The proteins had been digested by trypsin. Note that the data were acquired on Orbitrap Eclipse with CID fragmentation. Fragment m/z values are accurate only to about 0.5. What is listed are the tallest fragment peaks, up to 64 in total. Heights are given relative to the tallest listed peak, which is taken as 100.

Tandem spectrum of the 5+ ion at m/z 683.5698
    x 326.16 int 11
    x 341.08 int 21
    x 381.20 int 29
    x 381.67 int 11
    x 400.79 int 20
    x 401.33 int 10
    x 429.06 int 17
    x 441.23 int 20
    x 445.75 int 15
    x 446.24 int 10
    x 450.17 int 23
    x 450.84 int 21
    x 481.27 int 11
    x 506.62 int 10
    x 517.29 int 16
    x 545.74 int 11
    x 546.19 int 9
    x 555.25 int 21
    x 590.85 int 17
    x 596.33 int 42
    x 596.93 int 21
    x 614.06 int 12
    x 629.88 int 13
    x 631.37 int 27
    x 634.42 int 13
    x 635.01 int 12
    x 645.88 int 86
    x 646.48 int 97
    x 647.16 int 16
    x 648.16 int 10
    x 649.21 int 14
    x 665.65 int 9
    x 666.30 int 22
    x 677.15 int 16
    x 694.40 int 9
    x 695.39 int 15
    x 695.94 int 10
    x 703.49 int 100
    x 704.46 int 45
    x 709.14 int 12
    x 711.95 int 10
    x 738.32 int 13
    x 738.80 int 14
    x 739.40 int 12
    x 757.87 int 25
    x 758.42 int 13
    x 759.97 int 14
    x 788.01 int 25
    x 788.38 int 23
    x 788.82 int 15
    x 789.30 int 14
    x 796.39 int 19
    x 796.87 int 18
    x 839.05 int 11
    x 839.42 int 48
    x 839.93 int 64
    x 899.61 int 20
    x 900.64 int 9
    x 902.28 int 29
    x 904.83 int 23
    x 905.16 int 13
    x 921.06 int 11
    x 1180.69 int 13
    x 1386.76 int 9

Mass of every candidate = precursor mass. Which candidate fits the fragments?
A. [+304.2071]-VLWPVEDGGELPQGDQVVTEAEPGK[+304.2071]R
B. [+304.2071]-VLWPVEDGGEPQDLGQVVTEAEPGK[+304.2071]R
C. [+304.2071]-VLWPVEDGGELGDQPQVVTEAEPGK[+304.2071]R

Answer: B

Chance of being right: 0.99
Peak assignments: 445.75 y5++ | 481.27 y6++ | 596.33 y8++ | 645.88 y9++ | 695.39 y10++ | 788.01 y12++ | 902.28 y14++ | 796.39 y20+++ | 839.42 y21+++ | 517.29 b2+ | 703.49 b3+ | 899.61 b5+ | 1386.76 b10+ | 646.48 y3-H2O+ | 704.46 b3+ isotope | 900.64 b5+ isotope